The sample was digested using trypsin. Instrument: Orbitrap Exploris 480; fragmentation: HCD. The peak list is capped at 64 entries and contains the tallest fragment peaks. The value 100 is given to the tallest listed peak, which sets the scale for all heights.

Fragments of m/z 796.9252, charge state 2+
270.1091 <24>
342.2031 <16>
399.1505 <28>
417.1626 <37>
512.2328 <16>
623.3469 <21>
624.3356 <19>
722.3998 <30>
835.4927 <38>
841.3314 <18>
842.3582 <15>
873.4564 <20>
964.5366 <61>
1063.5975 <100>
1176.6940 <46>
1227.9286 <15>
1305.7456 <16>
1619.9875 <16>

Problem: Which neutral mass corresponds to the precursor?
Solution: A neutral mass of 1591.836 Da follows from (m/z − 1.00728) × 2.

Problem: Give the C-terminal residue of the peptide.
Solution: Lysine [K].

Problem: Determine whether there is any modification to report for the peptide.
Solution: No reportable modification.

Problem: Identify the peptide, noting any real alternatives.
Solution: ESAEIVELVFDTLK
Confidence: 99%

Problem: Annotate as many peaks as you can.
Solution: 1063.60 = y9, 964.54 = y8, 1176.69 = y10, 835.49 = y7, 417.16 = b4, 722.40 = y6, 399.15 = b4-H2O, 270.11 = b3-H2O, 623.35 = y5, 512.23 = b5-H2O, 1305.75 = y11, 342.20 = int. EIV

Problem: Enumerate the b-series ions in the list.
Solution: b4.

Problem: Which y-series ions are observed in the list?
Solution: y5, y6, y7, y8, y9, y10 and y11.

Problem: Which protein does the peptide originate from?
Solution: Integration host factor subunit alpha (ihfA, Q9K4Q3), residues 20 to 33.

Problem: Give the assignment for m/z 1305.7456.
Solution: The signal at m/z 1305.7456 is annotated y11: the last 11 residues (EIVELVFDTLK), charge 1+.